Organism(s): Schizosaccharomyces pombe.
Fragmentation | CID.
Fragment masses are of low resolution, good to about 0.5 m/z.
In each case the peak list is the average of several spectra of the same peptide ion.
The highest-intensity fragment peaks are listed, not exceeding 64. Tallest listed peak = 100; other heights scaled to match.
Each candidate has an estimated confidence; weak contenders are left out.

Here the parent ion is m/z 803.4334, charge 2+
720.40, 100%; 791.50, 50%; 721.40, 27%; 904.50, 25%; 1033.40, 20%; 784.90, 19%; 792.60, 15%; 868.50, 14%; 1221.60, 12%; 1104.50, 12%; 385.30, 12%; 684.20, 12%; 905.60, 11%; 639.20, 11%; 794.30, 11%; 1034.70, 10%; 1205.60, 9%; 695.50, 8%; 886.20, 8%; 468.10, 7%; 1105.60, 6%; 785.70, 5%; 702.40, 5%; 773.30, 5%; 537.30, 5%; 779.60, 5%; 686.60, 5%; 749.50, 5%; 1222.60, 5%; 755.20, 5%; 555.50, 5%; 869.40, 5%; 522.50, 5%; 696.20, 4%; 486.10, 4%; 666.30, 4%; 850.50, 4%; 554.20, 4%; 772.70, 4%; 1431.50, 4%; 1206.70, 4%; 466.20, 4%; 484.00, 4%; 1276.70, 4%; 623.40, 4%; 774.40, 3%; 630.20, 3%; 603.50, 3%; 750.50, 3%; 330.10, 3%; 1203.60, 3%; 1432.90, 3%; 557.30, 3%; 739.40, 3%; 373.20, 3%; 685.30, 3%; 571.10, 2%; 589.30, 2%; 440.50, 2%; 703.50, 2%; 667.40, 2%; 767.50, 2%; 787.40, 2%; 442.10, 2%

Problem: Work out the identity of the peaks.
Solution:
- y3, 385.30
- y5, 623.40
- y6, 720.40
- y7, 791.50
- y8, 904.50
- y9, 1033.40
- y10, 1104.50
- y11, 1205.60
- y11++, 603.50
- y12, 1276.70
- y12++, 639.20
- y13++, 695.50
- b3, 330.10
- b12, 1221.60
- y7-H2O, 773.30
- b7-H2O, 684.20
- b9-H2O, 868.50
- b12-H2O, 1203.60
- a4, 373.20
- a8, 787.40
- precursor-H2O++, 794.30
- b7-H2O isotope, 685.30
- y6 isotope, 721.40
- y7 isotope, 792.60
- b9-H2O isotope, 869.40
- y8 isotope, 905.60
- y10 isotope, 1105.60
- y11 isotope, 1206.70
- b12 isotope, 1222.60

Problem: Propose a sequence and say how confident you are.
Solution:
1) SEIATAELAPTHPIR [0.99]

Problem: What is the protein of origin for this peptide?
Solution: Checkpoint signal transducer rad24 (rad24, P42656), residues 158 to 172.

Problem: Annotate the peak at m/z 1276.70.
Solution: The ion observed at m/z 1276.70 is y12. It represents the last 12 residues (ATAELAPTHPIR), charge 1+.

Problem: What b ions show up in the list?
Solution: b3 and b12.